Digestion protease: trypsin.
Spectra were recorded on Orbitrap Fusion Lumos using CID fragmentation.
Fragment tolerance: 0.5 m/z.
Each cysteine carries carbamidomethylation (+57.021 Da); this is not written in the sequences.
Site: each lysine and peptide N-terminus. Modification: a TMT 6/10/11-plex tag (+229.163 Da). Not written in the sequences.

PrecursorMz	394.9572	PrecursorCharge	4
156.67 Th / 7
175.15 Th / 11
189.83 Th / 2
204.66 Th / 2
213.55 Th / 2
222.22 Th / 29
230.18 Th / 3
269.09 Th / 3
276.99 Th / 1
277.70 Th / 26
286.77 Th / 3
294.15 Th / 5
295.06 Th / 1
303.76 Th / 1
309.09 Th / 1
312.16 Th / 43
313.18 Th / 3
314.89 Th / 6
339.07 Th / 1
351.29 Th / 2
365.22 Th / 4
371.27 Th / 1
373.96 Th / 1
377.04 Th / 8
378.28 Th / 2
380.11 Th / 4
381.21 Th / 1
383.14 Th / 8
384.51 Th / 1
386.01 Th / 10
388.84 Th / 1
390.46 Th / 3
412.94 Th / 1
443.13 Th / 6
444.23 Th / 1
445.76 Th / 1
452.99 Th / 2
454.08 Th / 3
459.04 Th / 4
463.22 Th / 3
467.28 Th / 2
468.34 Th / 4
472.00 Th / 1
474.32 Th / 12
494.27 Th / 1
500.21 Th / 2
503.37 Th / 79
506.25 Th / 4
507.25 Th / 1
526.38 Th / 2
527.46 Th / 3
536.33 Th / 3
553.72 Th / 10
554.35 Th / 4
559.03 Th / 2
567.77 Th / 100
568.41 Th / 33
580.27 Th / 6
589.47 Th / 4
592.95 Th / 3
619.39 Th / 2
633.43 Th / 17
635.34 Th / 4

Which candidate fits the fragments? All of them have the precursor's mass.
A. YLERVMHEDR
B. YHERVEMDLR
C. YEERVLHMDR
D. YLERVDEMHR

It is D, YLERVDEMHR. The b and y ions that match come to 11 for A, 4 for B, 6 for C and 18 for D.

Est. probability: 99%
Peak identities: 175.15: y1, 312.16: y2, 443.13: y3, 222.22: y3++, 536.33: y8++, 592.95: y9++, 506.25: b2, 635.34: b3, 503.37: b6++, 567.77: b7++, 633.43: b8++, 365.22: a1, 444.23: y3 isotope, 507.25: b2 isotope